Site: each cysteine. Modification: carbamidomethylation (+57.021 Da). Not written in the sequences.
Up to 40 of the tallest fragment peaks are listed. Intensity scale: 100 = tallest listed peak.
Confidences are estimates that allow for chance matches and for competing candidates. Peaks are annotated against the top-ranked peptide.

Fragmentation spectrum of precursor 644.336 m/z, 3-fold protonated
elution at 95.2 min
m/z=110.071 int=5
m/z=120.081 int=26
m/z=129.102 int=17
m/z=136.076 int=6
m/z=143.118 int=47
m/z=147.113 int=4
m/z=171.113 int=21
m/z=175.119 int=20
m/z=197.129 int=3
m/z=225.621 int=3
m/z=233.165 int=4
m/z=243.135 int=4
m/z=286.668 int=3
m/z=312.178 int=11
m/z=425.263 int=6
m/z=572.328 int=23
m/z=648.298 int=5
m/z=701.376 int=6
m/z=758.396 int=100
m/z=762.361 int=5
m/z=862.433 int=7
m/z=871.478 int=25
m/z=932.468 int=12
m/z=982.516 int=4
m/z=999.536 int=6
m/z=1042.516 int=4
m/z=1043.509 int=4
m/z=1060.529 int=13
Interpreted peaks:
175.119  y1 +R
312.178  y2 +H
425.263  y3 +L
572.328  y4 +F
286.668  y4^2
701.376  y5 +E
758.396  y6 +G
871.478  y7 +I
999.536  y8 +Q
171.113  b2 +GL
932.468  b8
1060.529  b9 +Q
982.516  y8-NH3
1042.516  b9-H2O
1043.509  b9-NH3
143.118  a2
243.135  internal-LE
110.071  immonium H
120.081  immonium F
Peptide candidates:
  GLLEKDFEQIGEFLHR (confidence 0.99)
Formula: C88H135N23O26; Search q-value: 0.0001; Source protein: Serine hydroxymethyltransferase (LOC101259725, A0A3Q7JE99); Protein's organism: Solanum lycopersicum; Order not shown by the fragments: G1-L2, L3-E8

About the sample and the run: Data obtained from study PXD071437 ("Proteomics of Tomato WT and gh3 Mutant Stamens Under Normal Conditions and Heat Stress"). This one is from Solanum lycopersicum. The sample: strain: Micro-Tom; material: stamens from 10 mm floral buds. Protease: trypsin. The mass spectrometer was Q Exactive.